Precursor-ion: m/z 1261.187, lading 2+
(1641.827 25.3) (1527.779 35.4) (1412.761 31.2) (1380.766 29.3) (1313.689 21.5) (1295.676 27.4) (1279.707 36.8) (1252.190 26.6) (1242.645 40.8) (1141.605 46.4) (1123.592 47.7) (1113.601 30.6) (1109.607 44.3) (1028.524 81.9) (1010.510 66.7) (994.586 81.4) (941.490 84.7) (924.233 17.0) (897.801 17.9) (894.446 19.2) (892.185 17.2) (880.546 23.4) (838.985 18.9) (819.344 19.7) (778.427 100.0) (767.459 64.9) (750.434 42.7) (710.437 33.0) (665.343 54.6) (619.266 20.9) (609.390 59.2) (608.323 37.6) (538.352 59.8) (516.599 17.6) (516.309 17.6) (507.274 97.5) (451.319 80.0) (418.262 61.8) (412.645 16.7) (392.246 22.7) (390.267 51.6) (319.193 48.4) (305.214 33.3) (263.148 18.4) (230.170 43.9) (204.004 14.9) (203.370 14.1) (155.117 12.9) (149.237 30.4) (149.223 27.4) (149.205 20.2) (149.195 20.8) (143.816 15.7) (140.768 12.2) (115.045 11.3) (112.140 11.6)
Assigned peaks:
y(1) 451.319
y(2) 538.352
y(3) 609.390
y(4) 710.437
y(5) 767.459
y(6) 880.546
y(7) 994.586
y(8) 1109.607
y(10) 1279.707
y(11) 1380.766
b(1) 392.246
b(2) 507.274
b(3) 608.323
b(4) 665.343
b(5) 778.427
b(6) 941.490
b(7) 1028.524
b(8) 1141.605
b(9) 1242.645
b(10) 1313.689
b(11) 1412.761
b(12) 1527.779
b(13) 1641.827
y(5)-NH3 750.434
b(7)-H2O 1010.510
b(8)-H2O 1123.592
b(10)-H2O 1295.676
p-H2O²⁺ 1252.190
cleaved tag 305.214
First choice: (tmtpro)-SDTGLYSITAVN(deam)NLGTASK(tmtpro)
Match confidence: 0.98
Modifications: a TMTpro tag on the N-terminus, deamidation on N12 and a TMTpro tag on K19; Precursor neutral mass: 2520.359 Da; Residues whose order the peaks leave open: none

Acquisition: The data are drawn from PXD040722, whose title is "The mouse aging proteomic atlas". This one is from Mus musculus. Digestion enzyme: trypsin. Spectrometer: Orbitrap Fusion Lumos.